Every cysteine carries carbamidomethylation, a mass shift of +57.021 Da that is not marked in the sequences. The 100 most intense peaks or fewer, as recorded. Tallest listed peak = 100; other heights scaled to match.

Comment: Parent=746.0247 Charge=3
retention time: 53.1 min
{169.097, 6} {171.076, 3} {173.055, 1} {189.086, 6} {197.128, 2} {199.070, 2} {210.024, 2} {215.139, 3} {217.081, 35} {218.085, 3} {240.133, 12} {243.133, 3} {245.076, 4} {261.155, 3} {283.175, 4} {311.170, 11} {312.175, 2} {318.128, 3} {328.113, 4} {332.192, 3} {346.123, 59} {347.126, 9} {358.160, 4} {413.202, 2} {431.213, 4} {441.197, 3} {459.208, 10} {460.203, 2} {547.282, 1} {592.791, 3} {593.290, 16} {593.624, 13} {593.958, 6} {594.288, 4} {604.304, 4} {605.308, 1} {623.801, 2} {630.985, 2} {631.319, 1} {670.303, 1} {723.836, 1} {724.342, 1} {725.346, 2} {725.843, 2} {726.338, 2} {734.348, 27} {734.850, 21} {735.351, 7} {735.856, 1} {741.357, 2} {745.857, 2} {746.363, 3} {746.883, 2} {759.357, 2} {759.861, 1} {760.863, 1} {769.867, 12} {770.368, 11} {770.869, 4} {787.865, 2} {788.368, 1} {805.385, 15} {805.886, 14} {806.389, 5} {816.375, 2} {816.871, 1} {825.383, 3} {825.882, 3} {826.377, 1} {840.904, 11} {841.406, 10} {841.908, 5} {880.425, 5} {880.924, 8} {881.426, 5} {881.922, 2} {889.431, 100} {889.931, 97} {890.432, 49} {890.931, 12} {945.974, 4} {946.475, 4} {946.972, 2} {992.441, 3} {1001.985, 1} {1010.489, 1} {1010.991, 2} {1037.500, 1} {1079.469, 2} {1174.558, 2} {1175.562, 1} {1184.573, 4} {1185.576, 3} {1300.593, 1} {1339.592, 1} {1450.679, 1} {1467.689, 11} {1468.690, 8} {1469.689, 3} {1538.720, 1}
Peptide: TDELPAAAPADSAREHGSQAGGK
Conf.: high, 99%
Alternative assignments: -
Bond coverage: 13 of 22; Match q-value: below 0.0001; Organism: Mus musculus; Order taken from the database: T1-D2, P9-D11, S12-E15, S18-Q19, G21-K23
Peak annotations: 169.10 [int. PA], 189.09 [a2], 199.07 [b2-H2O], 215.14 [int. EL-CO], 217.08 [b2], 218.09 [b2 M+1], 240.13 [int. PAA], 243.13 [int. EL], 245.08 [int. DE], 261.16 [y3], 311.17 [int. PAAA], 312.18 [int. PAAA M+1], 318.13 [a3], 328.11 [b3-H2O], 332.19 [y4], 346.12 [b3], 347.13 [b3 M+1], 358.16 [int. DEL], 431.21 [a4], 441.20 [b4-H2O], 459.21 [b4], 547.28 [y6], 592.79 [y12^2], 604.30 [y7], 605.31 [y7 M+1], 630.99 [y20^3], 631.32 [y20^3 M+1], 725.35 [y15-H2O^2], 725.84 [y15-H2O^2 M+1], 734.35 [y15^2], 734.85 [y15^2 M+1], 735.35 [y15^2 M+2], 735.86 [y15^2 M+3], 741.36 [y8], 769.87 [y16^2], 770.37 [y16^2 M+1], 770.87 [y16^2 M+2], 805.39 [y17^2], 805.89 [y17^2 M+1], 806.39 [y17^2 M+2], 840.90 [y18^2], 841.41 [y18^2 M+1], 841.91 [y18^2 M+2], 880.43 [y19-H2O^2], 880.92 [y19-NH3^2], 881.43 [y19-NH3^2 M+1], 881.92 [y19-NH3^2 M+2], 889.43 [y19^2], 889.93 [y19^2 M+1], 890.43 [y19^2 M+2], 890.93 [y19^2 M+3], 945.97 [y20^2], 946.48 [y20^2 M+1], 946.97 [y20^2 M+2], 1001.99 [y21-NH3^2], 1010.49 [y21^2], 1010.99 [y21^2 M+1], 1184.57 [y12], 1185.58 [y12 M+1], 1467.69 [y15], 1468.69 [y15 M+1], 1469.69 [y15 M+2], 1538.72 [y16]

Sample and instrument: Organisms in this study: Homo sapiens and Mus musculus. Digestion: trypsin. Source instrument: Q Exactive.